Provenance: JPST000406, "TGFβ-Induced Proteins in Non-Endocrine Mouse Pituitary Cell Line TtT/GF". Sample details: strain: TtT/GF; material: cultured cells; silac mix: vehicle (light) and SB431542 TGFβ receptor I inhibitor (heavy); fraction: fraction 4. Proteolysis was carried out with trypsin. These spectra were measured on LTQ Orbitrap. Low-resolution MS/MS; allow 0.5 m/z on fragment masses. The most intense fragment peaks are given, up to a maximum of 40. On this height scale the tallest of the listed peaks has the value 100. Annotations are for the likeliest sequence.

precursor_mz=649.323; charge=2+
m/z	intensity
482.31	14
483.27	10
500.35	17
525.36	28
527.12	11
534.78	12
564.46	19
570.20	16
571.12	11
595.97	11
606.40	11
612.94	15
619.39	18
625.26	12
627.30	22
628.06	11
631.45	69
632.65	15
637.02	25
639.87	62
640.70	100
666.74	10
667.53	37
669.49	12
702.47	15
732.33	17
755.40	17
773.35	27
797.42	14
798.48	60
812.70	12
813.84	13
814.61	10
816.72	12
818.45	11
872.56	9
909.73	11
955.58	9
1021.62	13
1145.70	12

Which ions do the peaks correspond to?
y4: 525.36
y6: 667.53
y7: 798.48
y10(2+): 564.46
b5: 500.35
b6: 631.45
b7: 702.47
b8: 773.35
b11: 1145.70
b5-H2O: 482.31
b8-H2O: 755.40
precursor-H2O(2+): 640.70

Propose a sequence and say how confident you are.
AVESLMAANEEK[Label:13C(6)]
ID confidence: 99%

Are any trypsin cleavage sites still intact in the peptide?
None.

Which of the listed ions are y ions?
y4, y6, y7 and y10.

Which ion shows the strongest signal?
m/z 640.70 is precursor-H2O(2+): the whole peptide after loss of water.